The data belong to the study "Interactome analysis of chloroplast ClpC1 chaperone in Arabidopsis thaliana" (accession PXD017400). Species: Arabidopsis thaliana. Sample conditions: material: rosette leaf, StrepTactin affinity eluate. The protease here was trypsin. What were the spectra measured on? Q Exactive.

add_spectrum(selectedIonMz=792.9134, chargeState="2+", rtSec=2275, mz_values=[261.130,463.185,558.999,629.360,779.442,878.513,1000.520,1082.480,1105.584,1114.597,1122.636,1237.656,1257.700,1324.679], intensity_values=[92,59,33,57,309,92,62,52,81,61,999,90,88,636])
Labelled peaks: y7+ = 779.442 | y8+ +V = 878.513 | y10+ +PF = 1122.636 | y11+ +D = 1237.656 | y12+ +S = 1324.679 | b2+ +IM(+15.99) = 261.130 | b4+ +SD = 463.185 | y10-NH3+ = 1105.584
First choice: IM(+15.99)SDPFVGSLTFVR
Posterior probability: 90%
Modified residues: oxidation on M2
Monoisotopic mass: 1583.8018 Da
Precursor mass error: +6.6 ppm
Matched intensity: 87%
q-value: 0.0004
Observed mass: 1583.812 Da
Stretches of unproven order: I1-M2, P5-F6, G8-R14